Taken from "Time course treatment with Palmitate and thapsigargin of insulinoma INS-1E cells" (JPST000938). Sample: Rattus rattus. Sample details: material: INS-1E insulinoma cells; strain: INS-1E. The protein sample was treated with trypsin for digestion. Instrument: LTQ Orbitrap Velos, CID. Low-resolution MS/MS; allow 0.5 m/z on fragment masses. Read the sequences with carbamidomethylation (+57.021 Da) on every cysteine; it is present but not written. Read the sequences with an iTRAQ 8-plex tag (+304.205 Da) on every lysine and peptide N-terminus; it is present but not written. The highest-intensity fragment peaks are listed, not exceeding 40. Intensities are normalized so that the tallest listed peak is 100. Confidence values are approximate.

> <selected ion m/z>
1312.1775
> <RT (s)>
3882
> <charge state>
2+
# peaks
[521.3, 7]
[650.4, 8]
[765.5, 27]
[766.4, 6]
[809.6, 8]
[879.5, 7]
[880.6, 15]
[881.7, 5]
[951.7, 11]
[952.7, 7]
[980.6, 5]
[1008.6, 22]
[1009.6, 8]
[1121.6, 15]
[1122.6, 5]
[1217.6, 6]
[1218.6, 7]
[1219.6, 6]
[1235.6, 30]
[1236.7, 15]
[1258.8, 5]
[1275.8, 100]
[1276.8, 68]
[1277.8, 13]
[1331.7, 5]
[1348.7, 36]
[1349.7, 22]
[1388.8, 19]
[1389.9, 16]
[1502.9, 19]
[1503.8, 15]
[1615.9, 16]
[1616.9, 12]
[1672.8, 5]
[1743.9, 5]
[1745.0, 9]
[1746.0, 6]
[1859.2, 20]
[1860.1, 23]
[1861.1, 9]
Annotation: 809.6 -> y7, 880.6 -> y8, 951.7 -> y9, 1275.8 -> y12, 1388.8 -> y13, 1502.9 -> y14, 1615.9 -> y15, 1745.0 -> y16, 1859.2 -> y17, 521.3 -> b2, 650.4 -> b3, 765.5 -> b4, 879.5 -> b5, 1008.6 -> b6, 1121.6 -> b7, 1235.6 -> b8, 1348.7 -> b9, 1743.9 -> b13, 1258.8 -> y12-NH3, 1217.6 -> b8-H2O, 1218.6 -> b8-NH3, 1331.7 -> b9-NH3, 980.6 -> a6, 766.4 -> b4 isotope, 881.7 -> y8 isotope, 952.7 -> y9 isotope, 1009.6 -> b6 isotope, 1122.6 -> b7 isotope, 1219.6 -> b8-NH3 isotope, 1236.7 -> b8 isotope, 1276.8 -> y12 isotope, 1349.7 -> b9 isotope, 1389.9 -> y13 isotope, 1503.8 -> y14 isotope, 1616.9 -> y15 isotope, 1746.0 -> y16 isotope, 1860.1 -> y17 isotope
Peptide call: SEEDNELNLPNLAAAYSSILR
Confidence: firm, 99%
Could also be: none
Chemical formula: C106[13C]7H183N30[15N]O40
Calculated monoisotopic mass: 2622.3444 Da
Error: -1.5 ppm
Share of listed intensity explained: 96%
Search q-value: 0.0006
From protein: GTP cyclohydrolase 1 (Gch1, P22288)
Location: 51-71
Neutral mass: 2622.340 Da